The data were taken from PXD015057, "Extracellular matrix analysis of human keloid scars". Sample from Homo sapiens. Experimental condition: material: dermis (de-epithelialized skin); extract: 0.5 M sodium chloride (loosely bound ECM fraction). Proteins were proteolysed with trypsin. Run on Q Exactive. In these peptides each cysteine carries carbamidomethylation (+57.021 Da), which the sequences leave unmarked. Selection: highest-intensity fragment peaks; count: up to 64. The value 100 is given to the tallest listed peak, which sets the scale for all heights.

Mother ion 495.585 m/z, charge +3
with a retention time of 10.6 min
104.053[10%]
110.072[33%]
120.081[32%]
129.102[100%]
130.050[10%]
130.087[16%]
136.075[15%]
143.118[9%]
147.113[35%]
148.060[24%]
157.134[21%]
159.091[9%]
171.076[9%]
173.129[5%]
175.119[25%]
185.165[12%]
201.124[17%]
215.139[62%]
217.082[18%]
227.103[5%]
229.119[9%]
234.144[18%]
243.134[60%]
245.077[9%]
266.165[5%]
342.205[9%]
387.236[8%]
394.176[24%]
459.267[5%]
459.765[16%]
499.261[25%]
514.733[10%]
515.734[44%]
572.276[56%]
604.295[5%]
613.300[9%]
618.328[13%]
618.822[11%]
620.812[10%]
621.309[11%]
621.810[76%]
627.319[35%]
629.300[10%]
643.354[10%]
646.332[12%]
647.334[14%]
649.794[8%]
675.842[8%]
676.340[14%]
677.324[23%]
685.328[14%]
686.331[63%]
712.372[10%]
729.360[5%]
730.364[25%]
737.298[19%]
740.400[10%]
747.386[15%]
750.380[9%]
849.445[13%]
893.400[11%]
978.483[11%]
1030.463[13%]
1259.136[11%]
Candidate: LEVIIEESYDFK [0.80]
Precursor neutral mass: 1483.733 Da
Ion assignments: 129.102 is y1-H2O; 621.810 is y10^2+; 686.331 is y11^2+; 215.139 is a2; 243.134 is b2; 572.276 is y4; 515.734 is y8^2+; 147.113 is y1; 120.081 is imm. F; 677.324 is y11-H2O^2+; 217.082 is internal-ES; 201.124 is internal-EV-CO; 130.087 is y1-NH3; 136.075 is imm. Y; 1030.463 is y8; 229.119 is internal-EV; 342.205 is b3; 613.300 is y10-NH3^2+